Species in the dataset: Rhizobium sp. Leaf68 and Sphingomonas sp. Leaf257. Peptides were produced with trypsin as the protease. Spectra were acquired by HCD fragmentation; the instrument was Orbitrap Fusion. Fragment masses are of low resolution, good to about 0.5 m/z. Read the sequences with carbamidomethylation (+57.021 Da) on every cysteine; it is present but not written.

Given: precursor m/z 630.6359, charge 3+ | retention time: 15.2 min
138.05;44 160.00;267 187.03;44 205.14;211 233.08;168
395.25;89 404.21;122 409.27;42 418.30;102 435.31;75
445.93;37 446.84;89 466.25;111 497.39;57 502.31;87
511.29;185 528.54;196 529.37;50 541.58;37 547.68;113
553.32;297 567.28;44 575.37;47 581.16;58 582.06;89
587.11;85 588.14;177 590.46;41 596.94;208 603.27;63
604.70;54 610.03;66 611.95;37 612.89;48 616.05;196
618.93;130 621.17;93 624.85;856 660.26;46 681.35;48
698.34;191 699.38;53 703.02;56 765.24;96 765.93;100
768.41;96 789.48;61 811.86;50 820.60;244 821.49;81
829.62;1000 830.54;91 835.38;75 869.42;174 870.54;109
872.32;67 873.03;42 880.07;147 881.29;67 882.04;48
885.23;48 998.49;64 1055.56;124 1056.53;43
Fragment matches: y7+ at 768.41; y8+ +T at 869.42; y8++ at 435.31; y9+ +E at 998.49; y10+ +G at 1055.56; y10++ at 528.54; y11++ +H at 596.94; y13++ +PD at 703.02; y15++ +PR at 829.62; y16++ +T at 880.07; y16+++ at 587.11; b2+ +MT at 233.08; b6+ at 698.34; b7+ +H at 835.38; b7++ at 418.30; b8++ +G at 446.84; b9++ +E at 511.29; b16++ at 872.32; b16+++ at 582.06; y15-H2O++ at 820.60; b9-H2O++ at 502.31; a2+ at 205.14; prec-H2O+++ at 624.85; b6+ 13C at 699.38; y8+ 13C at 870.54; y10+ 13C at 1056.53
Call: MTPRPDHGETSYR[+14.0157]GSGK (prob. 0.80) / none of these (prob. 0.20)